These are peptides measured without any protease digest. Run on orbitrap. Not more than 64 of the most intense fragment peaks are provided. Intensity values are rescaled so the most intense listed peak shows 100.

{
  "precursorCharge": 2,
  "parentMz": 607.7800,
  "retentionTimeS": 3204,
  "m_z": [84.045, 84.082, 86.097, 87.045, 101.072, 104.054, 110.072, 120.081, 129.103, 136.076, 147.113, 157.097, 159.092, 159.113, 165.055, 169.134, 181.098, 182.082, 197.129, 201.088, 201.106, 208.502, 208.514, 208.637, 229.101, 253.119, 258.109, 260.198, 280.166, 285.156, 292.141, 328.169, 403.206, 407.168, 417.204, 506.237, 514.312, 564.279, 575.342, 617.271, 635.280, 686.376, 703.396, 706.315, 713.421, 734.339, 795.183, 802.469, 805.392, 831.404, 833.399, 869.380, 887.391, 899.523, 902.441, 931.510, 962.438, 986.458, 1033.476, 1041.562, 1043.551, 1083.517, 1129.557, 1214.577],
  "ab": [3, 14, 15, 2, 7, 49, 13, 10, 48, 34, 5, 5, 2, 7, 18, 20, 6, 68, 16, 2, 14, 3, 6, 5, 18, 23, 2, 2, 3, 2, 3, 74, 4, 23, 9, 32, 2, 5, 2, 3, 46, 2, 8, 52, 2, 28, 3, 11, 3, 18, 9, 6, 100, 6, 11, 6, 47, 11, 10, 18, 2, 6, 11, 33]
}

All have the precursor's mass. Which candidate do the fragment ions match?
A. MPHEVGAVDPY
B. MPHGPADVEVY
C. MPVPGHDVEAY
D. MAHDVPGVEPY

Answer: C
b and y ion matches: 5 for A, 5 for B, 12 for C and 3 for D.

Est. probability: 0.99
Explained peaks: 182.08 y1, 253.12 y2, 887.39 y8, 986.46 y9, 1083.52 y10, 229.10 b2, 328.17 b3, 734.34 b7, 833.40 b8, 417.20 b8(2+), 962.44 b9, 1033.48 b10, 869.38 y8-H2O, 201.11 a2, 169.13 internal PV-CO, 197.13 internal PV, 201.09 internal EA, 292.14 internal PGH, 407.17 internal PGHD, 506.24 internal PGHDV, 635.28 internal PGHDVE, 84.05 immonium E-H2O, 104.05 immonium M, 110.07 immonium H, 136.08 immonium Y
Likely also present: GVQEVQDTVLK, charge 2, m/z 608.33; its peaks: 147.11 y1, 157.10 b2, 260.20 y2, 285.16 b3, 575.34 y5, 703.40 y6, 802.47 y7, 931.51 y8